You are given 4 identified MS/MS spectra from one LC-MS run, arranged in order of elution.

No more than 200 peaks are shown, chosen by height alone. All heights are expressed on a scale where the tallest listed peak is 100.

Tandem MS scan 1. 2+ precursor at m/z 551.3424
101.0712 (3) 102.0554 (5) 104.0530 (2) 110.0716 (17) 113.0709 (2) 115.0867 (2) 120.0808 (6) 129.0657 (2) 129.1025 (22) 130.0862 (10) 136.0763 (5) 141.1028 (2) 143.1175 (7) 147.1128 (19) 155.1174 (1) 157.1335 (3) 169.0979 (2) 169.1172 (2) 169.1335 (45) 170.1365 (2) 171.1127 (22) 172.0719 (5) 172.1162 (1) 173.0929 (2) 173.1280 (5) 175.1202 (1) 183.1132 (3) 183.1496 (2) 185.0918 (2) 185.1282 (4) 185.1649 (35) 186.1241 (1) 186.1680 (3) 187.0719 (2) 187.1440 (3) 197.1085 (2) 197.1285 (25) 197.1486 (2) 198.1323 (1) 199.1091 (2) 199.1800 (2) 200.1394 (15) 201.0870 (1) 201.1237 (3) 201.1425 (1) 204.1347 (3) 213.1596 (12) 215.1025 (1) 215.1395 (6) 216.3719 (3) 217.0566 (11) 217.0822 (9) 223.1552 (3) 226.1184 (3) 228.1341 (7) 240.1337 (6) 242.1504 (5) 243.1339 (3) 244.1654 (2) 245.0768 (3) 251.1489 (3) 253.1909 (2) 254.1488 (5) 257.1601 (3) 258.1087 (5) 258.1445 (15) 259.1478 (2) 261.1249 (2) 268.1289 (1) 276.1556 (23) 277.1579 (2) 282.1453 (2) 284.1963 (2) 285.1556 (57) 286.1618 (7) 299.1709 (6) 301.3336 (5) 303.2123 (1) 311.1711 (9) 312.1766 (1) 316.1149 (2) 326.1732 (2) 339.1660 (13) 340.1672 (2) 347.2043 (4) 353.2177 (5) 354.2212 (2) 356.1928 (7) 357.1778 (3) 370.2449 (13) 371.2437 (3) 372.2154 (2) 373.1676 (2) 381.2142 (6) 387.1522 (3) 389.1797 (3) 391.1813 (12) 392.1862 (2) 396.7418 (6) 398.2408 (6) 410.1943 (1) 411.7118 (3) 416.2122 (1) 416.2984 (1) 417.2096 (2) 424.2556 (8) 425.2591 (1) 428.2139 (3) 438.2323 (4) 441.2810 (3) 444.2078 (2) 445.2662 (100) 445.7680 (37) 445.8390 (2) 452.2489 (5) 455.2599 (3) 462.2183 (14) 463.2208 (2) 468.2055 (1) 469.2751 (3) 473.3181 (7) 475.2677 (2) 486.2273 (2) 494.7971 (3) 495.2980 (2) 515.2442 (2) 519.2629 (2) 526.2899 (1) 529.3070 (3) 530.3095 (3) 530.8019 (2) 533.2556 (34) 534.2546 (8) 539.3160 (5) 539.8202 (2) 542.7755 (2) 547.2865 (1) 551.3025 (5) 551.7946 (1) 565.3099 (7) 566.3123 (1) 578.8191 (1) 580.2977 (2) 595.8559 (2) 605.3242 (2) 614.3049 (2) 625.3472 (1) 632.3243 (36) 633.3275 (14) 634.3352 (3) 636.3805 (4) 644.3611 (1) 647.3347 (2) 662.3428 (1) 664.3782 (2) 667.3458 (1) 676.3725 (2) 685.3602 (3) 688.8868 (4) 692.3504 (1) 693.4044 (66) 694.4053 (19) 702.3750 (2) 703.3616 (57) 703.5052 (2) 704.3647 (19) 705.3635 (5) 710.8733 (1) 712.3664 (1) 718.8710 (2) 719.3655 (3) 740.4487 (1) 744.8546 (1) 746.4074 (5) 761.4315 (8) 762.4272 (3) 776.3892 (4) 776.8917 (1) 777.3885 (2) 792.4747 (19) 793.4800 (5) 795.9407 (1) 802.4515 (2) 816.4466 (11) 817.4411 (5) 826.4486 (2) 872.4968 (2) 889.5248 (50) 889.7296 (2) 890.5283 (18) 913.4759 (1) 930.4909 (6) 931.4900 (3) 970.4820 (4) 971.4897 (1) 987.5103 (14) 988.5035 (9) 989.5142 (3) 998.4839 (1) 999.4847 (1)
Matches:
#1 LVPVGYGIRK, probability 99%
Modifications: none
Calculated mass: 1100.6706 Da
Error: -0.3 ppm
Bond coverage: 9 of 9
Protein: Elongation factor 1-delta (Eef1d, P57776)
Protein's organism: Mus musculus
Fragment annotation: 129.1025 y1-H2O, 130.0862 y1-NH3, 136.0763 imm Y, 147.1128 y1, 185.1649 a2, 186.1680 a2 isotope, 213.1596 b2, 254.1488 int PVG, 303.2123 y2, 347.2043 y6++, 353.2177 int VPVG, 354.2212 int VPVG isotope, 396.7418 y7++, 416.2984 y3, 417.2096 int PVGY, 445.2662 y8++, 445.7680 y8++ isotope, 473.3181 y4, 494.7971 y9++, 495.2980 y9++ isotope, 636.3805 y5, 676.3725 y6-NH3, 693.4044 y6, 694.4053 y6 isotope, 792.4747 y7, 793.4800 y7 isotope, 872.4968 y8-NH3, 889.5248 y8, 890.5283 y8 isotope
Likely also present: LGNLAVAADEK (2+, m/z 550.80): 171.1127 b2, 276.1556 y2, 285.1556 b3, 391.1813 y3, 398.2408 b4, 462.2183 y4, 469.2751 b5, 533.2556 y5, 632.3243 y6, 703.3616 y7, 816.4466 y8, 930.4909 y9, 987.5103 y10

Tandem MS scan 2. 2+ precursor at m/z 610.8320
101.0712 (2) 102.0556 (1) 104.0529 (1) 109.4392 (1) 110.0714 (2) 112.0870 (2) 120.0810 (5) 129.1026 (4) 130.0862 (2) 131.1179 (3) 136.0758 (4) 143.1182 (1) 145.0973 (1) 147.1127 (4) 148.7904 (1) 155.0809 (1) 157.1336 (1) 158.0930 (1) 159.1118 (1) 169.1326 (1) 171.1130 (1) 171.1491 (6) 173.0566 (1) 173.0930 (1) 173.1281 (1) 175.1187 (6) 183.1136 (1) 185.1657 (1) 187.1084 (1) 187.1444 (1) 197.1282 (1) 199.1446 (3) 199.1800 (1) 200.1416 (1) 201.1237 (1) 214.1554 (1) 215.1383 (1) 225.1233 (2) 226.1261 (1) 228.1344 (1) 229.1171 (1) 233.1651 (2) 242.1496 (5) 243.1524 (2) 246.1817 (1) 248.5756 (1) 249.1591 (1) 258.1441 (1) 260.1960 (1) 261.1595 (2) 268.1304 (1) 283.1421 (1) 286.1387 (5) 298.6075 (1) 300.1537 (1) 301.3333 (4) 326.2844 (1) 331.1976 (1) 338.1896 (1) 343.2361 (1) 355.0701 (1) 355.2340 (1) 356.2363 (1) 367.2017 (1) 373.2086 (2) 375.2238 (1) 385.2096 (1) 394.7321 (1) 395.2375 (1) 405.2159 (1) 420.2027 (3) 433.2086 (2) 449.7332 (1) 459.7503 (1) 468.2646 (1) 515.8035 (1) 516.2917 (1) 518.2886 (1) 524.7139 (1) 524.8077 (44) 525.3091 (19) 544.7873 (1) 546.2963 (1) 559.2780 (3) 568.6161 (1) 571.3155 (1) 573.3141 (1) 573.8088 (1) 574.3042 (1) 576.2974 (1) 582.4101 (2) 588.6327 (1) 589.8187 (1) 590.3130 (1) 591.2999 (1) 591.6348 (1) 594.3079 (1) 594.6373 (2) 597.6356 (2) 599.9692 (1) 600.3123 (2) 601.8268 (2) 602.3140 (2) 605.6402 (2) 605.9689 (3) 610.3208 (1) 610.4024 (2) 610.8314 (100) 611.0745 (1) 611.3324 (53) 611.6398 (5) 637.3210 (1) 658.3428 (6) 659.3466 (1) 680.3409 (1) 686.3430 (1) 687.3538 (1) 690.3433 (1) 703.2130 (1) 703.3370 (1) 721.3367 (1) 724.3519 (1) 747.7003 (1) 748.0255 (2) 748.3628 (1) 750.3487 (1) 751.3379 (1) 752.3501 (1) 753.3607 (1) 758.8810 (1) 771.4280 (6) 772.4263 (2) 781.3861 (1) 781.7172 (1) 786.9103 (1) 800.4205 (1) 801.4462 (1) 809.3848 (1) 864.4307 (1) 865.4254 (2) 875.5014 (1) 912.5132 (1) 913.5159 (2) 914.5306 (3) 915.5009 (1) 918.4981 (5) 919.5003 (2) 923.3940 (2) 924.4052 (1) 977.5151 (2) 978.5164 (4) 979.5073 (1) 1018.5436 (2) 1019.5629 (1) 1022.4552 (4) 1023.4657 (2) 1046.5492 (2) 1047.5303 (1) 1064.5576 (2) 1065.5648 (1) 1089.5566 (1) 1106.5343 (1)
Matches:
#1 GDIFLVRGGMR, probability 99%
Modifications: none
Calculated mass: 1219.6496 Da
Error: -0.1 ppm
Bond coverage: 8 of 10
Protein: Transitional endoplasmic reticulum ATPase (Vcp, Q01853)
Protein's organism: Mus musculus
Fragment annotation: 104.0529 imm M, 112.0870 imm R-NH3, 120.0810 imm F, 158.0930 y1-NH3, 173.0566 b2, 175.1187 y1, 201.1237 int DI-CO, 229.1171 int DI, 233.1651 int IF-CO, 258.1441 a3, 261.1595 int IF, 268.1304 b3-H2O, 286.1387 b3, 338.1896 y6++, 394.7321 y7++, 395.2375 y7++ isotope, 405.2159 a4, 420.2027 y4, 433.2086 b4, 459.7503 y8-NH3++, 468.2646 y8++, 516.2917 y9-NH3++, 524.8077 y9++, 525.3091 y9++ isotope, 546.2963 b5, 559.2780 y5-NH3, 573.3141 y10-H2O++, 573.8088 y10-NH3++, 576.2974 y5, 601.8268 prec-H2O++, 602.3140 prec-NH3++, 610.8314 prec++, 611.3324 prec++ isotope, 658.3428 y6-NH3, 659.3466 y6-NH3 isotope, 771.4280 y7-NH3, 772.4263 y7-NH3 isotope, 915.5009 b9, 918.4981 y8-NH3, 919.5003 y8-NH3 isotope, 1018.5436 a10, 1046.5492 b10

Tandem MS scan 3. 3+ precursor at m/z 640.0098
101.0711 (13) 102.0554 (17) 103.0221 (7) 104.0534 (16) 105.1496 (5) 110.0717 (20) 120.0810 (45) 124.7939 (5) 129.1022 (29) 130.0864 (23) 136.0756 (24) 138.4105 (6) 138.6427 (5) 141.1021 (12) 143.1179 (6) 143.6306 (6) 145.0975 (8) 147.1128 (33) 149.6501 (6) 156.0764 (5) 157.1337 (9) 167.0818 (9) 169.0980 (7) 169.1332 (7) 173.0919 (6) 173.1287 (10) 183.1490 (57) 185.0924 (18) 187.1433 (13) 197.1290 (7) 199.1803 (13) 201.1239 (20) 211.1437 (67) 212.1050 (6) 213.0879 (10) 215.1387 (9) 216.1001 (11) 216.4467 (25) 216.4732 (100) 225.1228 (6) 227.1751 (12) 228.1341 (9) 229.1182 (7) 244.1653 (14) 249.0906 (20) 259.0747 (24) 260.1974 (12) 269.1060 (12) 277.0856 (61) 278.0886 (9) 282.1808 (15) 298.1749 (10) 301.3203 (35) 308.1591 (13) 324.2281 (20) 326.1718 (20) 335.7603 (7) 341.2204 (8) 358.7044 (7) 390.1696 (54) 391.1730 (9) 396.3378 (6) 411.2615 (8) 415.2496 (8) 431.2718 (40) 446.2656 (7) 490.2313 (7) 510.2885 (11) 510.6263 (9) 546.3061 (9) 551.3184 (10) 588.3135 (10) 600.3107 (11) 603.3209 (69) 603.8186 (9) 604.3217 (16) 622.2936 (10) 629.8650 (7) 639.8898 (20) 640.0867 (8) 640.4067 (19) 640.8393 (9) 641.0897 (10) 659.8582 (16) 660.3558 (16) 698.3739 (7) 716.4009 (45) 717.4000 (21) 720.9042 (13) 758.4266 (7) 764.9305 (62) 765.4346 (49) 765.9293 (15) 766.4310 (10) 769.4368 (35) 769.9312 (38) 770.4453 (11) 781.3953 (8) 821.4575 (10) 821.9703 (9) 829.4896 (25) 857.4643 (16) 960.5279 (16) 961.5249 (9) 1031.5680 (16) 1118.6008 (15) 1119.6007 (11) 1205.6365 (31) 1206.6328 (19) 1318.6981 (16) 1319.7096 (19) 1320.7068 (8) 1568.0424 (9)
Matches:
#1 M[Oxidation]ELPIISSAMLIGDQRK, probability 99%
Modifications: oxidation on M1
Calculated mass: 1917.0064 Da
Error: +0.6 ppm
Bond coverage: 13 of 16
Protein: Long-chain-fatty-acid--CoA ligase ACSBG1 (Acsbg1, Q99PU5)
Protein's organism: Mus musculus
Fragment annotation: 101.0711 imm Q, 102.0554 imm E, 104.0534 imm M, 129.1022 y1-H2O, 130.0864 y1-NH3, 147.1128 y1, 213.0879 b2-CH4SO, 249.0906 a2, 259.0747 b2-H2O, 277.0856 b2, 278.0886 b2 isotope, 324.2281 int LPI, 326.1718 b3-CH4SO, 358.7044 y6++, 390.1696 b3, 391.1730 b3 isotope, 411.2615 int PIIS, 415.2496 y7++, 431.2718 y3, 510.2885 y14+++, 510.6263 y14+++ isotope, 546.3061 y4, 600.3107 b5, 603.3209 y5, 604.3217 y5 isotope, 659.8582 y12++, 660.3558 y12++ isotope, 716.4009 y6, 717.4000 y6 isotope, 764.9305 y14++, 765.4346 y14++ isotope, 765.9293 y14++ 2nd isotope, 766.4310 y14++ 3rd isotope, 829.4896 y7, 960.5279 y8, 961.5249 y8 isotope, 1031.5680 y9, 1118.6008 y10, 1119.6007 y10 isotope, 1205.6365 y11, 1206.6328 y11 isotope, 1318.6981 y12, 1319.7096 y12 isotope, 1320.7068 y12 2nd isotope

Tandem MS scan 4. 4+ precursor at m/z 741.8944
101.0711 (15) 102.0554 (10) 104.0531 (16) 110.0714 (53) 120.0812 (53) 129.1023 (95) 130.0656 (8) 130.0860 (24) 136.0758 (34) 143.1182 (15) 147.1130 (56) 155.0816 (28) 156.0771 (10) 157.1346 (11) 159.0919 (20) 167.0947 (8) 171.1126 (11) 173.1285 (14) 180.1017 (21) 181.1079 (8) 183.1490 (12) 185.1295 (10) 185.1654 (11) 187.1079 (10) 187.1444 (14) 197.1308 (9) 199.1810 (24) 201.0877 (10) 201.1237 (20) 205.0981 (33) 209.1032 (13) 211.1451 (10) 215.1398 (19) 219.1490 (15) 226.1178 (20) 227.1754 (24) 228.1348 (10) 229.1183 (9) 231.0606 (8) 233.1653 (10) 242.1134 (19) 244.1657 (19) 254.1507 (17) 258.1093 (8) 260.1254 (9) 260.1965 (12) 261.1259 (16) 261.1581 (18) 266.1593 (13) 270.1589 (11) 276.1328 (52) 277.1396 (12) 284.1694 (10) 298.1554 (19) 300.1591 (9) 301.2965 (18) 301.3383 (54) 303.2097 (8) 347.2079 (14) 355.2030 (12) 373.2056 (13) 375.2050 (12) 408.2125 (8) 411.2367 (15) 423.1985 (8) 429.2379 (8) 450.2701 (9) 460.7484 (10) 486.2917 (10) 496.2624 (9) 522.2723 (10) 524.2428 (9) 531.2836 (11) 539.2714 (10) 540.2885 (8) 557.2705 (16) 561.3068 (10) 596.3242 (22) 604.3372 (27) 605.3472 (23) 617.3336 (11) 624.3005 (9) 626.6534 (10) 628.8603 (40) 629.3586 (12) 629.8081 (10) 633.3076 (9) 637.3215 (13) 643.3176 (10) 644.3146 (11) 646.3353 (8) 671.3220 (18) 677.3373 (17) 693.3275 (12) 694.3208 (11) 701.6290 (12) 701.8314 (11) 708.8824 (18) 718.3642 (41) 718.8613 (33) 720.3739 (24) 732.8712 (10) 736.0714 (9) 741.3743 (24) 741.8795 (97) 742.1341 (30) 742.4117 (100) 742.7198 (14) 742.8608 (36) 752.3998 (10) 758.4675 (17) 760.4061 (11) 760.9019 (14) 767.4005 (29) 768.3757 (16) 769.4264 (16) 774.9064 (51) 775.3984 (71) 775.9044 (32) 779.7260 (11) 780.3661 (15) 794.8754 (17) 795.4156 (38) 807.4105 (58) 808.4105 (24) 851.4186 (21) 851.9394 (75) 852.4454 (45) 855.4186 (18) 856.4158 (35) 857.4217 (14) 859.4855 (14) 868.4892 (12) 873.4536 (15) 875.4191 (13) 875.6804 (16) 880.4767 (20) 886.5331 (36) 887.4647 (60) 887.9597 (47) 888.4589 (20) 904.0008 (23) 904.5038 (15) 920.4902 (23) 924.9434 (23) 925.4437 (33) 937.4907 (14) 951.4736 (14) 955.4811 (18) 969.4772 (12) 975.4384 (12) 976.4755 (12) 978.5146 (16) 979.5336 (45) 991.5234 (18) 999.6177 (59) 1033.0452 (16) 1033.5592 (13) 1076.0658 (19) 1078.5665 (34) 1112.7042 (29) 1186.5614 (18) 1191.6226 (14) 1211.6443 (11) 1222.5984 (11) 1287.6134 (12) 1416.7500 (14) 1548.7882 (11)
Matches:
#1 KVADALASAAGHLDDLPGALSALSDLHAHK, probability 90%
Modifications: none
Calculated mass: 2963.5465 Da
Error: +0.7 ppm
Bond coverage: 12 of 29
Protein: Hemoglobin subunit alpha (Hba, P01942)
Protein's organism: Mus musculus
Fragment annotation: 110.0714 imm H, 129.1023 y1-H2O, 130.0860 y1-NH3, 147.1130 y1, 211.1451 b2-NH3, 226.1178 int PGA, 258.1093 int ADA, 266.1593 y2-H2O, 284.1694 y2, 355.2030 y3, 423.1985 int GHLD, 460.7484 y8++, 496.2624 y9++, 596.3242 y11++, 708.8824 y14++, 718.3642 b15++, 718.8613 b15++ isotope, 720.3739 y6, 774.9064 b16++, 807.4105 y7, 808.4105 y7 isotope, 851.9394 b18++, 852.4454 b18++ isotope, 880.4767 b10-H2O, 887.4647 b19++, 887.9597 b19++ isotope, 888.4589 b19++ 2nd isotope, 920.4902 y8, 937.4907 b11-H2O, 978.5146 b21-H2O++, 991.5234 y9, 1078.5665 y10, 1191.6226 y11, 1416.7500 y14, 1548.7882 b16

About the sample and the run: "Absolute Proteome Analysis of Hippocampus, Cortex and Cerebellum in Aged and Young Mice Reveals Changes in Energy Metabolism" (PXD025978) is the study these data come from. Source species: Mus musculus. Sample conditions: strain: C57BL/10J; extract: SDS lysate, MED FASP LysC and trypsin digest. Enzymatic digestion was performed using trypsin. Mass spectrometer: Q Exactive HF. Fragmentation method: HCD.